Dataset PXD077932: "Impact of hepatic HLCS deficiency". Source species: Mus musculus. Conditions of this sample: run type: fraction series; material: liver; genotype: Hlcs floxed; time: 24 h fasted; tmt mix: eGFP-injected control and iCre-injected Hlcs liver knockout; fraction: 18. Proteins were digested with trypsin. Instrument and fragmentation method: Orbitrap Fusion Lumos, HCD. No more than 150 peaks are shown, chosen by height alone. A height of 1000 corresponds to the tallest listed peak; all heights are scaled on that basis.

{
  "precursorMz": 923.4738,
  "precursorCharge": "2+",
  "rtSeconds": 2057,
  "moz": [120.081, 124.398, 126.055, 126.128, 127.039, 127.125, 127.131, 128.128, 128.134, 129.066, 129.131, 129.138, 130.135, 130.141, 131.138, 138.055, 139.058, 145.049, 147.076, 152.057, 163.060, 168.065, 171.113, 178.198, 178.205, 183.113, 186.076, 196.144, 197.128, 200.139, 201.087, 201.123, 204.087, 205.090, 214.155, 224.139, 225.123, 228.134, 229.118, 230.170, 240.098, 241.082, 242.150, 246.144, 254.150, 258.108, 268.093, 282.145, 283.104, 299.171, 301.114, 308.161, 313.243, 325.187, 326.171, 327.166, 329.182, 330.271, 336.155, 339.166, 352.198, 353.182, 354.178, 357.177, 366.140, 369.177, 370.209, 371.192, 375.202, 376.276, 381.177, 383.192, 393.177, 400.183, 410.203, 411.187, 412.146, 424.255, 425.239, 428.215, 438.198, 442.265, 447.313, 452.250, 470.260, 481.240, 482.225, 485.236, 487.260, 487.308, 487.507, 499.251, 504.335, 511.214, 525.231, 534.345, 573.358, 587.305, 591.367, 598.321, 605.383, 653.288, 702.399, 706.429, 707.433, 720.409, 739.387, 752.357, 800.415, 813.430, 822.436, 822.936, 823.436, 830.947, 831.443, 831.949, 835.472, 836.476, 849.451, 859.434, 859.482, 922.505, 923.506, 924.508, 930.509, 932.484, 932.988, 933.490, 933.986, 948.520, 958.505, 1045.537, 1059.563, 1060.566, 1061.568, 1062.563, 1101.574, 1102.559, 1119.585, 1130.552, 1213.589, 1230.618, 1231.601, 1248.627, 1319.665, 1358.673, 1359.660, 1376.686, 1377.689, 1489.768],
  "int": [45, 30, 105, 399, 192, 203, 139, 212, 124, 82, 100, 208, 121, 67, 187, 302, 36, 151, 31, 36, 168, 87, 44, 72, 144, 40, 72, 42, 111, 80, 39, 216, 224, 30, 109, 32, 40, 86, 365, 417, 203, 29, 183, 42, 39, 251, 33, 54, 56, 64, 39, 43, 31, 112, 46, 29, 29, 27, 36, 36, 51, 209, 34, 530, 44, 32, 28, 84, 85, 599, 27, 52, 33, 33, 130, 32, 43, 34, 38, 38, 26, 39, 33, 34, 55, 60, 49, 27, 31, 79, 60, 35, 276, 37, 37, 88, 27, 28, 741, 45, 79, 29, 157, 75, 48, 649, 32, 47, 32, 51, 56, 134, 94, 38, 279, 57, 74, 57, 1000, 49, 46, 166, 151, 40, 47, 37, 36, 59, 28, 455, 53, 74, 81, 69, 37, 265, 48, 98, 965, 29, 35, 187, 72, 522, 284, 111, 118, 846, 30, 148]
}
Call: VEQLGAEGNVEESQK(tmt) 0.99
Modified residues: a TMT 6/10/11-plex tag on K15
Mass error: +0.6 ppm
Intensity explained: 70%
Bonds covered: 13 of 14
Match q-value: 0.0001
Precursor neutral mass: 1844.933 Da
Fragment matches:
376.28  y1
504.34  y2
591.37  y3
720.41  y4
849.45  y5
948.52  y6
1062.56  y7
1119.59  y8
1248.63  y9
1319.67  y10
1376.69  y11
1489.77  y12
229.12  b2
357.18  b3
470.26  b4
598.32  b6
487.31  y2-NH3
573.36  y3-H2O
702.40  y4-H2O
831.44  y5-H2O
930.51  y6-H2O
1045.54  y7-NH3
1101.57  y8-H2O
1102.56  y8-NH3
1230.62  y9-H2O
1231.60  y9-NH3
1358.67  y11-H2O
1359.66  y11-NH3
800.42  y13-H2O 2+
339.17  b3-H2O
452.25  b4-H2O
201.12  a2
329.18  a3
442.27  a4
129.07  internal GA
171.11  internal LG
201.09  internal AE
214.16  internal QL-CO
240.10  internal EQ-H2O
242.15  internal QL
258.11  internal EQ
283.10  internal EGN-H2O
299.17  internal QLG
301.11  internal EGN
353.18  internal EQL-H2O
370.21  internal QLGA
371.19  internal EQL
400.18  internal EGNV
428.22  internal EQLG
230.17  whole tag
126.13  reporter ion
127.13  reporter ion
127.13  reporter ion
128.13  reporter ion
128.13  reporter ion
129.13  reporter ion
129.14  reporter ion
130.14  reporter ion
130.14  reporter ion
131.14  reporter ion
1377.69  y11 iso1